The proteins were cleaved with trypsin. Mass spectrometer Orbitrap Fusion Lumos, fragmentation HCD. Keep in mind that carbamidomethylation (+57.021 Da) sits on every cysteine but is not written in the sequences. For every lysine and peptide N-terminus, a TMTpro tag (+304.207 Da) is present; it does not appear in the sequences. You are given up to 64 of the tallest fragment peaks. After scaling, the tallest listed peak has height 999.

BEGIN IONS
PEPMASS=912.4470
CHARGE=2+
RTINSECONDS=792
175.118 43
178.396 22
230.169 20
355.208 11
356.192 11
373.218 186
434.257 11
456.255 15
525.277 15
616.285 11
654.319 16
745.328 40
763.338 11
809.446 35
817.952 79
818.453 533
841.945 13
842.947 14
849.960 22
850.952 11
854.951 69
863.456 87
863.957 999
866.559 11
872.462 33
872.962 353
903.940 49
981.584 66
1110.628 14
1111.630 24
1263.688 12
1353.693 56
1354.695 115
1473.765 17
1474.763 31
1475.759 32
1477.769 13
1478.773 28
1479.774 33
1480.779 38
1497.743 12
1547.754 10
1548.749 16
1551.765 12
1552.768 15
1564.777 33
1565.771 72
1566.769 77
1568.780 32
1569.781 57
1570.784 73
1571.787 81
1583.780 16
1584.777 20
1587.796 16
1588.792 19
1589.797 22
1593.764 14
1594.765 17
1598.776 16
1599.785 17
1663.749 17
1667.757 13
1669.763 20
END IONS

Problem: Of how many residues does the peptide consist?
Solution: A total of 9 residues.

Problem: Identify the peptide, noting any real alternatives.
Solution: EKDECT[+79.9663]PTR [0.99]

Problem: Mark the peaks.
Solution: 175.118 is y1; 355.208 is y3-18; 356.192 is y3-17; 373.218 is y3; 434.257 is b1; 456.255 is y4-98; 616.285 is y5-98; 745.328 is y6-98; 863.456 is parent-98^2; 866.559 is b2; 903.940 is parent-17^2; 981.584 is b3; 1110.628 is b4; 1353.693 is b6-98

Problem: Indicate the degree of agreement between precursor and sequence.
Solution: That is an error of +0.7 ppm, since the calculated m/z is 912.4464.